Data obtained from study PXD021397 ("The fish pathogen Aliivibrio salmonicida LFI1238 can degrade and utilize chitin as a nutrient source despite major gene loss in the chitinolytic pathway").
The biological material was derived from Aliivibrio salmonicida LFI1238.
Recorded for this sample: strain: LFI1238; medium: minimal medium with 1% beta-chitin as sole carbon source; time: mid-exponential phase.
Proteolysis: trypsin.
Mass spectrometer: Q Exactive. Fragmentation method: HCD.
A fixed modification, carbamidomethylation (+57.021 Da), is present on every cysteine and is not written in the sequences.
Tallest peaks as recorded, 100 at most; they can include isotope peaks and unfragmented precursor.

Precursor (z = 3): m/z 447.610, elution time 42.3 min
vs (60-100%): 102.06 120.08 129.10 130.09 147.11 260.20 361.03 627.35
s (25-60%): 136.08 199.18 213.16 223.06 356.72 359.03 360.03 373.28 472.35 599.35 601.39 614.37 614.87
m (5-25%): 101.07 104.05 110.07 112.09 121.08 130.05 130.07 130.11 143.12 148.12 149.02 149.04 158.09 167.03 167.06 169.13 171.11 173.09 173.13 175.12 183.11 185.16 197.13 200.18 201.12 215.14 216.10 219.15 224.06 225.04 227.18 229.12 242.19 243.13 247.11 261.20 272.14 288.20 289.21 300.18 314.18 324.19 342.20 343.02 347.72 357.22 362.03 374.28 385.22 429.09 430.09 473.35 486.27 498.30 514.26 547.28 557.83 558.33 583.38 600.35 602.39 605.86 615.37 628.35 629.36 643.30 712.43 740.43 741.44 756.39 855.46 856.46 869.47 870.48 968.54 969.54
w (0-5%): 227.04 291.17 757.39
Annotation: 102.06 imm(E), 112.09 imm(R-NH3), 129.10 y(1)-H2O, 130.09 y(1)-NH3, 147.11 y(1), 148.12 y(1) 13C, 199.18 a(2), 200.18 a(2) 13C, 227.18 b(2), 242.19 y(2)-H2O, 260.20 y(2), 261.20 y(2) 13C, 314.18 b(5)++, 324.19 int(LEV-H2O), 342.20 int(LEV), 373.28 y(3), 374.28 y(3) 13C, 385.22 int(LRD), 472.35 y(4), 473.35 y(4) 13C, 498.30 b(4), 514.26 int(LRDE), 557.83 y(9)++, 558.33 y(9)++ 13C, 583.38 y(5)-H2O, 599.35 a(5), 600.35 a(5) 13C, 601.39 y(5), 602.39 y(5) 13C, 614.37 y(10)++, 614.87 y(10)++ 13C, 615.37 y(10)++ 13C2, 627.35 b(5), 628.35 b(5) 13C, 629.36 b(5) 13C2, 712.43 a(6), 740.43 b(6), 741.44 b(6) 13C, 869.47 b(7), 870.48 b(7) 13C, 968.54 b(8), 969.54 b(8) 13C
Candidate sequences: {"LLRDELEVLLK": "very strong"}
Molecular formula: C61H109N15O18; Explained intensity: 54%; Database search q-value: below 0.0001; Protein: Transcription elongation factor GreA (greA, B6END3); Location: 13-23; Precursor neutral mass: 1339.808 Da